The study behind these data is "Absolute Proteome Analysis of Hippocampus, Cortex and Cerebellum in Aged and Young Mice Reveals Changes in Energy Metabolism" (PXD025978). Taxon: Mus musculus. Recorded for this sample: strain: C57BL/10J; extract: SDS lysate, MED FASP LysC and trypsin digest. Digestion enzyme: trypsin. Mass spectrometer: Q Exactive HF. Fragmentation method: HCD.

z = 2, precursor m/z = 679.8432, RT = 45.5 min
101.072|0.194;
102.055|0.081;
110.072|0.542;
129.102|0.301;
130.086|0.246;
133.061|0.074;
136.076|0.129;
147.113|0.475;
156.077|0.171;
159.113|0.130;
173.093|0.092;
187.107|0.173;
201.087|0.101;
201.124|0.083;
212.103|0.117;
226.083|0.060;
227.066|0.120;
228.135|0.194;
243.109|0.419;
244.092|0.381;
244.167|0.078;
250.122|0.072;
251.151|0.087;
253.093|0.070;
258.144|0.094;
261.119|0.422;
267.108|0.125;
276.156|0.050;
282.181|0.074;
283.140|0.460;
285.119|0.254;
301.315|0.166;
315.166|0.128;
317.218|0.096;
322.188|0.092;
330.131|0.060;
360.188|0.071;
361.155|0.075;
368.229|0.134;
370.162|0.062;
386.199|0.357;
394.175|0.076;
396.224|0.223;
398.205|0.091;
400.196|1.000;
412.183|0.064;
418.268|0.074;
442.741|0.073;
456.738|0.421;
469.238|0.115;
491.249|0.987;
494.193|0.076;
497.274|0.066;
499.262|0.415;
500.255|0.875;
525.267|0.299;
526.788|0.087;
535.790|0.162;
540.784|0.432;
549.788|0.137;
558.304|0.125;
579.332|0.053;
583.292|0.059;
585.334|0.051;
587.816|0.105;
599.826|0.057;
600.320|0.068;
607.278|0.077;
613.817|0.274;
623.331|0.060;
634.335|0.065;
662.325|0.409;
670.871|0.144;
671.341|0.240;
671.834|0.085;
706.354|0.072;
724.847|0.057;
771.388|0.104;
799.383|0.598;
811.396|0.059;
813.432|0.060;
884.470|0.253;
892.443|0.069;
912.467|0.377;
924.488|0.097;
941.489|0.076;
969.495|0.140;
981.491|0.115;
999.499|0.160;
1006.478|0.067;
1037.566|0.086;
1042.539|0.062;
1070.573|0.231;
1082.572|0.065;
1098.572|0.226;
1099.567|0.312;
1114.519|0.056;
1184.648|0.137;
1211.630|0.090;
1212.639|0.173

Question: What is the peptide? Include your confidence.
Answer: NRLDYHISVQN
P(correct): 0.99

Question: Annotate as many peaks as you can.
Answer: imm. Q at 101.072, imm. H at 110.072, y1 at 133.061, imm. Y at 136.076, int(SV-CO) at 159.113, int(SV) at 187.107, int(IS) at 201.124, int(VQ) at 228.135, y2-H2O at 243.109, y2-NH3 at 244.092, int(HI) at 251.151, y2 at 261.119, int(SVQ) at 315.166, y3 at 360.188, b6++ at 400.196, b7++ at 456.738, b8-H2O++ at 491.249, b4 at 499.262, b8++ at 500.255, b9-H2O++ at 540.784, b9++ at 549.788, b10++ at 613.817, a5 at 634.335, b5 at 662.325, a6 at 771.388, b6 at 799.383, a7 at 884.470, b7 at 912.467, b8-H2O at 981.491, b8 at 999.499, a9 at 1070.573, b9 at 1098.572